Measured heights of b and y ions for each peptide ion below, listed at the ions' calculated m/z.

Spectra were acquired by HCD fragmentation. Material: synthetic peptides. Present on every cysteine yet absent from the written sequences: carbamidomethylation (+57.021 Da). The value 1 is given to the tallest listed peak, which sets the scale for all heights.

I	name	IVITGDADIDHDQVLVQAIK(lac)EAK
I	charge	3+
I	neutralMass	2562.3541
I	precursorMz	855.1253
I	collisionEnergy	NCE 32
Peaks
mz:147.113 | ab:0.19 | annotation:y1
mz:213.160 | ab:1.00 | annotation:b2
mz:218.150 | ab:0.16 | annotation:y2
mz:326.244 | ab:0.09 | annotation:b3
mz:347.193 | ab:0.13 | annotation:y3
mz:430.248 | ab:0.06 | annotation:y7++
mz:547.309 | ab:0.30 | annotation:y4
mz:599.340 | ab:0.05 | annotation:b6
mz:660.393 | ab:0.39 | annotation:y5
mz:697.333 | ab:0.12 | annotation:b13++
mz:731.430 | ab:0.10 | annotation:y6
mz:775.930 | ab:0.13 | annotation:y13++
mz:803.410 | ab:0.02 | annotation:b15++
mz:833.444 | ab:0.20 | annotation:y14++
mz:859.488 | ab:0.07 | annotation:y7
mz:952.492 | ab:0.16 | annotation:b18++
mz:983.018 | ab:0.25 | annotation:y17++
mz:1013.515 | ab:0.23 | annotation:b10
mz:1069.042 | ab:0.36 | annotation:y19++
mz:1071.641 | ab:0.08 | annotation:y9
mz:1119.566 | ab:0.21 | annotation:y20++
mz:1176.108 | ab:0.38 | annotation:y21++
mz:1393.659 | ab:0.26 | annotation:b13
mz:1413.795 | ab:0.13 | annotation:y12
mz:1492.728 | ab:0.03 | annotation:b14
//

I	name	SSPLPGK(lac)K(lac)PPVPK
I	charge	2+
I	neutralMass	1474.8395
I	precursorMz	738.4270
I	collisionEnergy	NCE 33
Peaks
mz:147.113 | ab:0.04 | annotation:y1
mz:175.071 | ab:0.02 | annotation:b2
mz:244.166 | ab:0.41 | annotation:y2
mz:272.124 | ab:0.15 | annotation:b3
mz:343.234 | ab:0.01 | annotation:y3
mz:385.208 | ab:0.06 | annotation:b4
mz:440.287 | ab:0.02 | annotation:y4
mz:469.289 | ab:0.02 | annotation:y7++
mz:482.261 | ab:0.01 | annotation:b5
mz:497.800 | ab:0.01 | annotation:y8++
mz:537.340 | ab:0.54 | annotation:y5
mz:546.327 | ab:0.80 | annotation:y9++
mz:602.869 | ab:0.03 | annotation:y10++
mz:651.395 | ab:0.04 | annotation:y11++
mz:694.911 | ab:0.01 | annotation:y12++
mz:737.456 | ab:0.10 | annotation:y6
mz:739.398 | ab:0.01 | annotation:b7
mz:937.572 | ab:0.03 | annotation:y7
mz:939.515 | ab:0.02 | annotation:b8
mz:994.593 | ab:0.11 | annotation:y8
mz:1091.646 | ab:1.00 | annotation:y9
mz:1204.730 | ab:0.04 | annotation:y10
mz:1232.688 | ab:0.02 | annotation:b11
mz:1301.783 | ab:0.03 | annotation:y11
//

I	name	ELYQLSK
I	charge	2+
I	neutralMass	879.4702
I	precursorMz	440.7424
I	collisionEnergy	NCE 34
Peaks
mz:147.113 | ab:0.38 | annotation:y1
mz:234.145 | ab:1.00 | annotation:y2
mz:243.134 | ab:0.11 | annotation:b2
mz:347.229 | ab:0.38 | annotation:y3
mz:406.197 | ab:0.06 | annotation:b3
//

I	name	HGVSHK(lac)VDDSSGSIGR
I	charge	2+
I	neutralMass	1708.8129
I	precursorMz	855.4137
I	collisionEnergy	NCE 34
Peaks
mz:175.119 | ab:0.15 | annotation:y1
mz:195.088 | ab:0.67 | annotation:b2
mz:232.140 | ab:0.12 | annotation:y2
mz:294.156 | ab:0.51 | annotation:b3
mz:345.224 | ab:0.04 | annotation:y3
mz:381.188 | ab:0.22 | annotation:b4
mz:432.257 | ab:0.05 | annotation:y4
mz:489.278 | ab:0.09 | annotation:y5
mz:518.247 | ab:0.21 | annotation:b5
mz:524.246 | ab:0.02 | annotation:b9++
mz:576.310 | ab:0.40 | annotation:y6
mz:639.789 | ab:0.02 | annotation:b12++
mz:663.342 | ab:0.88 | annotation:y7
mz:665.323 | ab:0.23 | annotation:y12++
mz:683.305 | ab:0.05 | annotation:b13++
mz:708.839 | ab:0.16 | annotation:y13++
mz:718.363 | ab:0.35 | annotation:b6
mz:758.374 | ab:0.14 | annotation:y14++
mz:778.369 | ab:0.63 | annotation:y8
mz:786.884 | ab:0.56 | annotation:y15++
mz:817.432 | ab:0.15 | annotation:b7
mz:893.396 | ab:0.57 | annotation:y9
mz:932.458 | ab:0.22 | annotation:b8
mz:992.464 | ab:1.00 | annotation:y10
mz:1047.485 | ab:0.25 | annotation:b9
mz:1134.517 | ab:0.04 | annotation:b10
mz:1192.580 | ab:0.86 | annotation:y11
mz:1278.571 | ab:0.03 | annotation:b12
mz:1329.639 | ab:0.49 | annotation:y12
mz:1365.603 | ab:0.04 | annotation:b13
mz:1416.671 | ab:0.82 | annotation:y13
mz:1478.687 | ab:0.02 | annotation:b14
mz:1515.740 | ab:0.15 | annotation:y14
mz:1535.708 | ab:0.05 | annotation:b15
mz:1572.761 | ab:0.17 | annotation:y15
//

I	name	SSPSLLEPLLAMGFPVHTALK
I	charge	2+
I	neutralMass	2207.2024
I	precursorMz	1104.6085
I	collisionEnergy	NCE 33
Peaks
mz:147.113 | ab:0.15 | annotation:y1
mz:331.234 | ab:0.11 | annotation:y3
mz:569.341 | ab:0.18 | annotation:y5
mz:714.367 | ab:0.11 | annotation:b7
mz:765.462 | ab:0.68 | annotation:y7
mz:969.552 | ab:0.30 | annotation:y9
mz:1100.592 | ab:0.27 | annotation:y10
mz:1171.629 | ab:0.41 | annotation:y11
mz:1284.713 | ab:0.18 | annotation:y12
mz:1494.850 | ab:1.00 | annotation:y14
mz:1623.893 | ab:0.27 | annotation:y15
//